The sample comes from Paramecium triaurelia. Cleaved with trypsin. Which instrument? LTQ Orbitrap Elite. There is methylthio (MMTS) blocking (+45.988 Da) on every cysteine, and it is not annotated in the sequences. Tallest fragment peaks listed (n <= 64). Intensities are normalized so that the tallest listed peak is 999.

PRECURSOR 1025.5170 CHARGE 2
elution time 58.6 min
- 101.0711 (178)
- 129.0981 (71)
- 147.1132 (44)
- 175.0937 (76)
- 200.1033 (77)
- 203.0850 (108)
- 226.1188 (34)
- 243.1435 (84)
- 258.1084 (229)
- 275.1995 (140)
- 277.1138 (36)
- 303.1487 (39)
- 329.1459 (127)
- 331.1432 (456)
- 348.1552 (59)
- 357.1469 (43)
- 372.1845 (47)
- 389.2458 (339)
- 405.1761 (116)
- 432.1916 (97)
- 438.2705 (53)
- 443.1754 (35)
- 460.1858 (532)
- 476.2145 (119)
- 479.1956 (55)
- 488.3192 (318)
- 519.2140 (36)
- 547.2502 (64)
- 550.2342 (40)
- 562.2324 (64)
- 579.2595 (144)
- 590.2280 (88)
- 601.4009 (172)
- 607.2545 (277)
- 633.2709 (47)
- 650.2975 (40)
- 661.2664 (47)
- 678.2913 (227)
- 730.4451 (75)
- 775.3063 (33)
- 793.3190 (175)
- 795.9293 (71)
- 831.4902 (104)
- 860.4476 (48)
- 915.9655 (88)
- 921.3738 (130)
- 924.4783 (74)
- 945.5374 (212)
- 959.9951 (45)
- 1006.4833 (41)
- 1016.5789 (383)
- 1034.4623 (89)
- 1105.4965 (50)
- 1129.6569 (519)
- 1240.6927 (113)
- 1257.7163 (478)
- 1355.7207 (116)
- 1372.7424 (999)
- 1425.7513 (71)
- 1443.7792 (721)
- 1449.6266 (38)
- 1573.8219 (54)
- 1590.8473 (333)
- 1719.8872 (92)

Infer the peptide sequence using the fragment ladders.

The 2+ precursor ion, m/z 1025.5170, has neutral mass 2049.019 Da.

y series (read from the C-terminus; start 19.018, water plus a proton):
y1 147.1132: +128.0954 = K
y? 488.3192: +341.2060 = a gap of unknown composition
y? 601.4009: +113.0817 = L/I
y? 730.4451: +129.0442 = E
y? 831.4902: +101.0451 = T
y? 945.5374: +114.0472 = N
y? 1016.5789: +71.0415 = A
y? 1129.6569: +113.0780 = L/I
y? 1257.7163: +128.0594 = Q
y? 1372.7424: +115.0261 = a gap consistent with D
y? 1443.7792: +71.0368 = A
y? 1590.8473: +147.0681 = F
y? 1719.8872: +129.0399 = E
The whole peptide (MH+) lies 330.14 above the last y ion, matching a gap of unknown composition

Start at 1.007 (a proton) and follow the b series from the N-terminus:
b2 203.0850: +202.0777 = perhaps A + M, or D + S, or T + T (order unknown)
b3 331.1432: +128.0582 = Q
b4 460.1858: +129.0426 = E
b5 607.2545: +147.0687 = F
b6 678.2913: +71.0368 = A
b7 793.3190: +115.0277 = a gap consistent with D
b8 921.3738: +128.0548 = Q
b9 1034.4623: +113.0885 = L/I
b10 1105.4965: +71.0342 = A
b? 1449.6266: +344.1301 = a gap of unknown composition

Putting the steps together: [202.0777]QEFA[115.0277]QLANTEL[341.2060]K. This is not a full sequence. Mass does not tell L from I, so L stands for either.

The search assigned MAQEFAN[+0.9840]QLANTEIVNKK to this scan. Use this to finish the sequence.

MA weighs 202.078, for the gap of 202.0777.
N[+0.9840] weighs 115.027, for the gap of 115.0277.
VNK weighs 341.206, for the gap of 341.2060.
Peptide mass: 2049.020 Da (calculated).

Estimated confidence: 0.99
Fragment matches: 101.07 is imm Q | 147.11 is y_1 | 200.10 is int AQ | 203.09 is b_2 | 243.14 is int NK | 258.11 is int QE | 303.15 is a_3 | 329.15 is int AQE | 331.14 is b_3 | 348.16 is int EFA | 405.18 is int QEF | 432.19 is a_4 | 460.19 is b_4 | 476.21 is int AQEF | 488.32 is y_4 | 579.26 is a_5 | 590.23 is b_5-17 | 601.40 is y_5 | 607.25 is b_5 | 650.30 is a_6 | 661.27 is b_6-17 | 678.29 is b_6 | 730.45 is y_6 | 775.31 is b_7-18 | 793.32 is b_7 | 795.93 is y_14^2+ | 831.49 is y_7 | 860.45 is y_15^2+ | 915.97 is y_16-17^2+ | 921.37 is b_8 | 924.48 is y_16^2+ | 945.54 is y_8 | 960.00 is y_17^2+ | 1016.58 is y_9 | 1034.46 is b_9 | 1105.50 is b_10 | 1129.66 is y_10 | 1240.69 is y_11-17 | 1257.72 is y_11 | 1355.72 is y_12-17 | 1372.74 is y_12 | 1443.78 is y_13 | 1449.63 is b_13 | 1573.82 is y_14-17 | 1590.85 is y_14 | 1719.89 is y_15